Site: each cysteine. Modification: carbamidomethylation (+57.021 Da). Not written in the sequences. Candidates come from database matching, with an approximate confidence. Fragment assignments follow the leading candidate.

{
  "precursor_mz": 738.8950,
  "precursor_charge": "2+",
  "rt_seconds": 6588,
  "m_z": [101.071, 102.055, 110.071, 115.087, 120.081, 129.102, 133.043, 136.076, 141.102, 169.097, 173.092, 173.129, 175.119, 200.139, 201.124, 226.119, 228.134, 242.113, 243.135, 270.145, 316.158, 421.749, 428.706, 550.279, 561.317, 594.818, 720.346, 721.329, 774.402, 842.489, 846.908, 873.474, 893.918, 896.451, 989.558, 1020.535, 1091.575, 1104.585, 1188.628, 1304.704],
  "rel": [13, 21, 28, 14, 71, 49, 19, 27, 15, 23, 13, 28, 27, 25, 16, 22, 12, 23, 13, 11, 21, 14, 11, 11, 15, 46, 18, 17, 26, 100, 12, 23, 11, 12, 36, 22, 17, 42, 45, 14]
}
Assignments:
- 175.119: y1 +R
- 561.317: y4 +SWL
- 842.489: y7 +PAL
- 421.749: y7++
- 989.558: y8 +F
- 1104.585: y9 +D
- 1304.704: y11 +SL
- 173.092: b2 +AT
- 242.113: b3-H2O
- 120.081: immonium F
Sequence: ATSLDFPALSWLR (confident, 99%)
PTMs: none
Formula: C69H105N17O19
Calculated monoisotopic mass: 1475.7773 Da
Share of listed intensity explained: 36%
Backbone bonds with an ion: 6 of 12
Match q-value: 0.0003
Precursor neutral mass: 1475.775 Da
Residues whose order the peaks leave open: A1-T2, S3-L4, P7-L9, S10-L12

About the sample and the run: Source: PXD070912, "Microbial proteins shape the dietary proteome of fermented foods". Experimental condition: material: tempeh; extract: SDS lysate, S-Trap tryptic peptides. The peptides come from proteins digested with trypsin. Instrument = Orbitrap Exploris 480; fragmentation = HCD.